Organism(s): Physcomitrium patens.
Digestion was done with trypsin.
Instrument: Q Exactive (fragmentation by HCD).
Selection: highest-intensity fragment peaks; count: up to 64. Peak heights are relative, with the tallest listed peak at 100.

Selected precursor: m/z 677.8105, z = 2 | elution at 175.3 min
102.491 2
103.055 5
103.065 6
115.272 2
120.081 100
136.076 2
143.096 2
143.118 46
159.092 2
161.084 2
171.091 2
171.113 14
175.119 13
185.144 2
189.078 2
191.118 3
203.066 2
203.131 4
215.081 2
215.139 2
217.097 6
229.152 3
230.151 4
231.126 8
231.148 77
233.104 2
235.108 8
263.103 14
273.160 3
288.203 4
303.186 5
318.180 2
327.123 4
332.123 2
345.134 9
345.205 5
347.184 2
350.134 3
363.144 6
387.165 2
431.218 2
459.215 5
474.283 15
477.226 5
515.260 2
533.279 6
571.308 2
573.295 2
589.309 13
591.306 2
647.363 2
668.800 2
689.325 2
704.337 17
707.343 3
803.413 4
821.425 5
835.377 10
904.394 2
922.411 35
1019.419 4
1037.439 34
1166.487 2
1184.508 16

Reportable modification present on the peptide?
No reportable modification.

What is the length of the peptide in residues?
The peptide has 11 residues.

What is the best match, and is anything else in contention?
GLFDSMDDWLR
Conf.: firm
Could also be: none close

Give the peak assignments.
{"120.081": "imm(F)", "143.118": "a2", "159.092": "imm(W)", "171.113": "b2", "175.119": "y1", "203.066": "int DS", "235.108": "int FD-28", "263.103": "int FD", "288.203": "y2", "318.180": "b3", "332.123": "int FDS-18", "350.134": "int FDS", "474.283": "y3", "589.309": "y4", "668.800": "precursor-18^2+", "704.337": "y5", "835.377": "y6", "904.394": "y7-18", "922.411": "y7", "1019.419": "y8-18", "1037.439": "y8", "1166.487": "y9-18", "1184.508": "y9"}

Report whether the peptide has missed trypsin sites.
Zero missed sites.

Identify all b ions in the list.
b2 and b3.

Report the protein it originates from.
Photosystem II D2 protein (psbD, Q6YXN8), residues 14 to 24.

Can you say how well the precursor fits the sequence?
Calculation gives m/z 677.8084, hence an error of +3.0 ppm.